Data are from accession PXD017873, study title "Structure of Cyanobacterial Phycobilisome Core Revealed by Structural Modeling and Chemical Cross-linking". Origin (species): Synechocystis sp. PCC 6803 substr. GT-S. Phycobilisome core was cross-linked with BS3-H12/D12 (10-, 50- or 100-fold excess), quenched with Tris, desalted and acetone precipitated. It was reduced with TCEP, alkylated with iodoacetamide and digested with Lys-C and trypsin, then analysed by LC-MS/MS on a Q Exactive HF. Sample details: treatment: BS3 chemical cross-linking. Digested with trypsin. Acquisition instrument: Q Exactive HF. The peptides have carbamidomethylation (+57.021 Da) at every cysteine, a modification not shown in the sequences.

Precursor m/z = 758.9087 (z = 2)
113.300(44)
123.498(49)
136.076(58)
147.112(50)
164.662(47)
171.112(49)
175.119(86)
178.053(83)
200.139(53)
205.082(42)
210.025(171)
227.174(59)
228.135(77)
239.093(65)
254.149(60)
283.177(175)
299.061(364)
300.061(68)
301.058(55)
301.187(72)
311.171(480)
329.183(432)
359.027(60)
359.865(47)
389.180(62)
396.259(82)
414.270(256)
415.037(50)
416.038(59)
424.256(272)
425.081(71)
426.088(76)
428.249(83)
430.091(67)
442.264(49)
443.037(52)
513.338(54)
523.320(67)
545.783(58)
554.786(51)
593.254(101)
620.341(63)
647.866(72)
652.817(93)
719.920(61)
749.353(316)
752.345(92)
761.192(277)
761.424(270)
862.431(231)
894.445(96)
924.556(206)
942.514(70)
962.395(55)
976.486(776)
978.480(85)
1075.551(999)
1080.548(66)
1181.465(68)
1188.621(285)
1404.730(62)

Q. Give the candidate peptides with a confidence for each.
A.
#1 LGGTIVNIRPYQAD, confident, 99%

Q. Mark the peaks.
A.
immonium Y	136.076
b2	171.112
a3	200.139
y2	205.082
b3	228.135
a4	301.187
b4-H2O	311.171
b4	329.183
int. PYQ	389.180
a5	414.270
b5-H2O	424.256
int. TIVN	428.249
b5	442.264
b6-H2O	523.320
y5	593.254
b12-H2O^2	647.866
y6	749.353
y7	862.431
b9	924.556
y8	976.486
y9	1075.551
y10	1188.621

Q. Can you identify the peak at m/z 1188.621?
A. mz=1188.621; ion=y10; description=the last 10 residues (IVNIRPYQAD), charge 1+

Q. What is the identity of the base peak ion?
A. The ion y9 gives the peak at m/z 1075.551; it corresponds to the last 9 residues (VNIRPYQAD), charge 1+.

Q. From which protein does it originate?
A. Phycobilisome 8.9 kDa linker polypeptide, phycocyanin-associated, rod (cpcD, P73202), residues 65 to 78.